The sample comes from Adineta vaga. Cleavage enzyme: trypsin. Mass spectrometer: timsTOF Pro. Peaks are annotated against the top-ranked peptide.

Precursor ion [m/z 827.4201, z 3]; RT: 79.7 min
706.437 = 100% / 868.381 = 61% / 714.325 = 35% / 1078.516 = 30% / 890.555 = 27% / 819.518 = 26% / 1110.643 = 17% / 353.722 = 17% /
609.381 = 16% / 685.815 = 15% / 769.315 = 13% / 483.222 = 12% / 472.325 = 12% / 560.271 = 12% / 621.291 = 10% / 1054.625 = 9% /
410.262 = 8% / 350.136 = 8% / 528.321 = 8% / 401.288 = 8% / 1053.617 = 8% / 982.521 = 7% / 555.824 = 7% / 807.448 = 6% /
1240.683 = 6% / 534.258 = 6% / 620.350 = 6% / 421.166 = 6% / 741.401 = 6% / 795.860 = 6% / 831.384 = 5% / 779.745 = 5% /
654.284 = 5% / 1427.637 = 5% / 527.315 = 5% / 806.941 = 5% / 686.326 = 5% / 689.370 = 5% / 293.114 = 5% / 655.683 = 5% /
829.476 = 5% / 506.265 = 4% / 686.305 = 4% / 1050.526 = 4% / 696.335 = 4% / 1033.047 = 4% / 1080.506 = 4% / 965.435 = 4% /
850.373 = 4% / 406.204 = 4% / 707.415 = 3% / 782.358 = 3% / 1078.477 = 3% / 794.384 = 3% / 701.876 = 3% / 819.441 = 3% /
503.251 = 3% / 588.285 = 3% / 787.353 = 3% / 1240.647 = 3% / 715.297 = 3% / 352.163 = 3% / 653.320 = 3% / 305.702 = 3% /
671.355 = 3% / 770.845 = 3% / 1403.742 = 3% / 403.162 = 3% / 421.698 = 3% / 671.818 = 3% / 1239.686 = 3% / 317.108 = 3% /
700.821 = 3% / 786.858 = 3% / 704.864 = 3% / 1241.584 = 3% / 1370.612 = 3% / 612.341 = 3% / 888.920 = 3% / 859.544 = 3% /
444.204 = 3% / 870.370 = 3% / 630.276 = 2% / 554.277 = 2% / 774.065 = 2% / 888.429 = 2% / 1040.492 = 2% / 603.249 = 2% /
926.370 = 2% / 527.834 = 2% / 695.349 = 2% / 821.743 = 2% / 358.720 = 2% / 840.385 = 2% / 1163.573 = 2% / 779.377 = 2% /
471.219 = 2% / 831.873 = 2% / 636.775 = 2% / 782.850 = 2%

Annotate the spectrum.
401.288 is y3 +ILR; 472.325 is y4 +A; 609.381 is y5 +H; 706.437 is y6 +P; 353.722 is y6^2+; 819.518 is y7 +L; 410.262 is y7^2+; 890.555 is y8 +A; 1053.617 is y9 +Y; 527.315 is y9^2+; 1110.643 is y10 +G; 555.824 is y10^2+; 1239.686 is y11 +E; 620.350 is y11^2+; 701.876 is y12^2+ +Y; 806.941 is y14^2+ +PI; 982.521 is y17^2+ +HDV; 1033.047 is y18^2+ +T; 317.108 is b4; 654.284 is b7 +VTH; 769.315 is b8 +D; 868.381 is b9 +V; 965.435 is b10 +P; 483.222 is b10^2+; 1078.516 is b11 +I; 1241.584 is b12 +Y; 621.291 is b12^2+; 1370.612 is b13 +E; 685.815 is b13^2+; 1427.637 is b14 +G; 714.325 is b14^2+; 795.860 is b15^2+ +Y; 831.384 is b16^2+ +A; 1040.492 is b20^2+; 850.373 is b9-H2O; 786.858 is b15-H2O^2+; 840.385 is a9; 1050.526 is a11; 821.743 is prec-NH3^3+; 293.114 is internal YE; 350.136 is internal YEG; 352.163 is internal HDV; 503.251 is internal PIYE; 560.271 is internal PIYEG; 787.353 is b15-H2O^2+ isotope; 807.448 is y14^2+ isotope; 1054.625 is y9 isotope

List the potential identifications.
1. SGDGVTHDVPIYEGYALPHAILR 99%